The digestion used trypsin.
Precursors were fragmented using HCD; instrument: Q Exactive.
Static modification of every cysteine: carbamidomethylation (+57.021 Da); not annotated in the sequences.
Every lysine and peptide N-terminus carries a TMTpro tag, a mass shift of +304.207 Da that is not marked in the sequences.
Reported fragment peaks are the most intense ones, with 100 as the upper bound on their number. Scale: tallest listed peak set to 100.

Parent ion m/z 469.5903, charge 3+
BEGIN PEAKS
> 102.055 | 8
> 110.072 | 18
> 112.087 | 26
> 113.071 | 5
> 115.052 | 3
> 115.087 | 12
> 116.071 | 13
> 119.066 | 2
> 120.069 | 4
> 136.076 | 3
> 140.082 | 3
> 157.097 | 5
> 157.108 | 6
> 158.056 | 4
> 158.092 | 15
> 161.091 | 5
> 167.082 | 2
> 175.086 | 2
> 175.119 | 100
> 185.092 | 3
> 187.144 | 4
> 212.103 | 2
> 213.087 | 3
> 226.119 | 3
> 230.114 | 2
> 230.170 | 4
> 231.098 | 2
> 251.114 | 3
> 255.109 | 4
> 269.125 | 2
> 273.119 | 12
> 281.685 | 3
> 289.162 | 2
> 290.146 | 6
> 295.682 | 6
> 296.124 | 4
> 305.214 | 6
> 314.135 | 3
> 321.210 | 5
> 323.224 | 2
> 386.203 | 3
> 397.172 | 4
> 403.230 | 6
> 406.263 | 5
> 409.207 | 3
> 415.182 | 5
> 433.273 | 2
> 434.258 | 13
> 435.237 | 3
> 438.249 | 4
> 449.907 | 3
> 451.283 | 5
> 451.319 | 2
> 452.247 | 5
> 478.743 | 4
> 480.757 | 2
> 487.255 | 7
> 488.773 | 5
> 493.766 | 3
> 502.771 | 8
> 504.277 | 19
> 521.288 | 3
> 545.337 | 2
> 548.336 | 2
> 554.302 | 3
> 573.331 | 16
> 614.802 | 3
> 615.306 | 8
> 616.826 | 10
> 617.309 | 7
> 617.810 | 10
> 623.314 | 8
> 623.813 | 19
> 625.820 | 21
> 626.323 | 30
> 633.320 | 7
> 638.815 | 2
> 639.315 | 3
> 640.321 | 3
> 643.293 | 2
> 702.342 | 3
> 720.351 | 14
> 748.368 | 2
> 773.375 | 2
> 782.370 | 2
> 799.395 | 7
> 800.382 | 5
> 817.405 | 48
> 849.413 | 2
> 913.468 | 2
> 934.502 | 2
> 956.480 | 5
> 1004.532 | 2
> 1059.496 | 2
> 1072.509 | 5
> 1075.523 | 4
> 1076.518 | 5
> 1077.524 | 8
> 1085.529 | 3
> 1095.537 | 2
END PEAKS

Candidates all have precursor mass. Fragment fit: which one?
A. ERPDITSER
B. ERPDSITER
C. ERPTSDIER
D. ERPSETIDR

D, peptide ERPSETIDR.

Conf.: high, 99%
Peak labels:
imm(E)	102.06
imm(R-NH3)	112.09
internal PS-CO	157.10
y1-H2O	157.11
y1-NH3	158.09
internal PS-H2O	167.08
y1	175.12
internal PS	185.09
internal ET-H2O	213.09
internal ET	231.10
y2-NH3	273.12
y2	290.15
b2(2+)	295.68
internal PSE-H2O	296.12
whole tag	305.21
internal PSE	314.14
y3-NH3	386.20
y3	403.23
a1	406.26
y7(2+)	409.21
internal PSET	415.18
b1	434.26
b5(2+)	452.25
y8-NH3(2+)	478.74
y8(2+)	487.26
b6-H2O(2+)	493.77
b6(2+)	502.77
y4	504.28
b2-NH3	573.33
y5-H2O	615.31
b8(2+)	616.83
y5	633.32
internal PSETID	643.29
y6-H2O	702.34
y6	720.35
y7-H2O	799.40
y7-NH3	800.38
y7	817.41
y8-NH3	956.48
b6	1004.53